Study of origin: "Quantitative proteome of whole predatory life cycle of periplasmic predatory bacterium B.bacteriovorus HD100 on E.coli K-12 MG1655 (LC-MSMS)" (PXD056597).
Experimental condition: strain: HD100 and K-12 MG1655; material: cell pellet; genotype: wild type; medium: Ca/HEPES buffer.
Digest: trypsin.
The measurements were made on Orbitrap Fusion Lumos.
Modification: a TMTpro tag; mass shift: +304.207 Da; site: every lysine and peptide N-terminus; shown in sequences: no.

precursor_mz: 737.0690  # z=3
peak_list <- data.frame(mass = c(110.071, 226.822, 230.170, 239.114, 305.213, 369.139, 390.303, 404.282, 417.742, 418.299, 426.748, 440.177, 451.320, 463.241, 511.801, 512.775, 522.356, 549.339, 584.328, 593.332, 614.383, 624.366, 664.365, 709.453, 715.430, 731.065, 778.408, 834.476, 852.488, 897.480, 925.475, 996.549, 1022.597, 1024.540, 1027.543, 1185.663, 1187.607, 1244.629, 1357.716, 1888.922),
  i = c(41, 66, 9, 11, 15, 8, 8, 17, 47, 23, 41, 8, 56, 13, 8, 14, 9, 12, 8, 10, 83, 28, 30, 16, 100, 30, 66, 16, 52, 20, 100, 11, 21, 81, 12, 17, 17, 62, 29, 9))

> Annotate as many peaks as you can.
y1 +K 451.320, y2 +Y 614.383, y3 +T 715.430, y4 +H 852.488, y4++ 426.748, y6 +GI 1022.597, y6++ 511.801, y7 +Y 1185.663, y7++ 593.332, b1 +L 418.299, b2 +M 549.339, b3 +D 664.365, b5 +GG 778.408, b6 +F 925.475, b7 +V 1024.540, b8 +Y 1187.607, b9 +G 1244.629, b10 +I 1357.716, y4-H2O 834.476, y4-H2O++ 417.742, y7-H2O++ 584.328, a1 390.303, a6 897.480, a7 996.549, precursor-H2O+++ 731.065, HT internal 239.114, Imm-H 110.071, intact tag 305.213

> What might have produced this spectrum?
  LMDGGFVYGIHTYK 99%

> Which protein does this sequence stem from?
Putative transcriptional regulator (Bd3101, Q6MIQ0), residues 75 to 88.

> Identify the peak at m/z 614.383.
Peak at m/z 614.383, assigned y2: the last 2 residues (YK), charge 1+.

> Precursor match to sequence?
Computed m/z 737.0706, giving -2.1 ppm error.